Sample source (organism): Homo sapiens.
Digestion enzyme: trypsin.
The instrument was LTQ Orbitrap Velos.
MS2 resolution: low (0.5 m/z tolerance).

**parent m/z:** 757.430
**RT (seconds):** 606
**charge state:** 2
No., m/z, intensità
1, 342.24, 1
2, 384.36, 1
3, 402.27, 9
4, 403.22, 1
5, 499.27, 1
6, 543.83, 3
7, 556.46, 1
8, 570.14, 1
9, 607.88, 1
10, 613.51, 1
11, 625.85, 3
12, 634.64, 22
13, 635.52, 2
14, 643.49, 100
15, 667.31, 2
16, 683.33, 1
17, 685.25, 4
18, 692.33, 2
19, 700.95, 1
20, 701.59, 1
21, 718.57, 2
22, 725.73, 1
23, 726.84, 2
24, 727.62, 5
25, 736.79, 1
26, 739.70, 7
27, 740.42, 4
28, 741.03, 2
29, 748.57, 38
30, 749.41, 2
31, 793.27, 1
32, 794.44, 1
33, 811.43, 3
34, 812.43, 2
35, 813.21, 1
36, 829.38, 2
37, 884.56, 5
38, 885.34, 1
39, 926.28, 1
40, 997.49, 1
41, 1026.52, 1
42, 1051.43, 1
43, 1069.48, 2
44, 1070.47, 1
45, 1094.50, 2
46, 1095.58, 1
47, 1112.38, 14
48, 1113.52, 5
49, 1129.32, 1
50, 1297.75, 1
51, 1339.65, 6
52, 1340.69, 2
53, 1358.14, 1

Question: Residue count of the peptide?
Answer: 13 residues.

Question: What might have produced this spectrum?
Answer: IDAKKEQLADARR
How sure: near certain

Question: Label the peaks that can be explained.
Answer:
mz,ion
402.27,y3+
403.22,y3+ 13C
543.83,y9++
634.64,y11-H2O++
643.49,y11++
667.31,b6-H2O+
685.25,b6+
748.57,parent-H2O++
811.43,y7-H2O+
829.38,y7+
1112.38,b10+
1113.52,b10+ 13C
1339.65,b12+
1340.69,b12+ 13C